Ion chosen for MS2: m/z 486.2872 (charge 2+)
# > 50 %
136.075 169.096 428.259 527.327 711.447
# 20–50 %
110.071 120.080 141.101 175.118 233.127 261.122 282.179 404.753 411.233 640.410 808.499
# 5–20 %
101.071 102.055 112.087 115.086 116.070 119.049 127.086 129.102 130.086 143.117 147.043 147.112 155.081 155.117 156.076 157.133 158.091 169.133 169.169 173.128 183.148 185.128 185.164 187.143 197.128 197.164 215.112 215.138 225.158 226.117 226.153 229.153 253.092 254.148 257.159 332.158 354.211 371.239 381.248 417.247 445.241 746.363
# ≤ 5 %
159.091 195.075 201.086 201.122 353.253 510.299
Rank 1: YPALVGPVR
ID confidence: 99%
Modifications: none; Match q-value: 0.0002; Protein's organism: Brugia malayi
Fragment assignments: imm. R-17 (112.09) | internal-GP-28 (127.09) | imm. Y (136.08) | internal-PA-28 (141.10) | internal-GP (155.08) | internal-AL-28 (157.13) | y1-17 (158.09) | internal-PA (169.10) | internal-PV-28 (169.13) | y1 (175.12) | internal-AL (185.13) | internal-PV (197.13) | a2 (233.13) | internal-VGP (254.15) | y2-17 (257.16) | b2 (261.12) | internal-PAL (282.18) | b3 (332.16) | y3-17 (354.21) | y3 (371.24) | internal-PALV (381.25) | y8(2+) (404.75) | y4-17 (411.23) | a4 (417.25) | y4 (428.26) | b4 (445.24) | y5-17 (510.30) | y5 (527.33) | y6 (640.41) | y7 (711.45) | y8 (808.50)

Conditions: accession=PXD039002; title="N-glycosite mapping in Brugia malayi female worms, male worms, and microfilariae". The sample derives from Brugia malayi. Worm lysis in SDS/DTT, FASP trypsin digestion, optional Fbs1-GYR N-glycopeptide enrichment, PNGase F deglycosylation in 18O water; nanoLC C18 (Aurora 25 cm) 180 min gradient, Q Exactive, top-10 stepped-energy HCD, technical triplicates. Conditions of this sample: material: microfilariae; time: microfilariae; treatment: PNGase F deglycosylation in 18O water; extract: total tryptic peptides (no enrichment). The digesting enzyme was trypsin. Spectra from Q Exactive, fragmentation method HCD.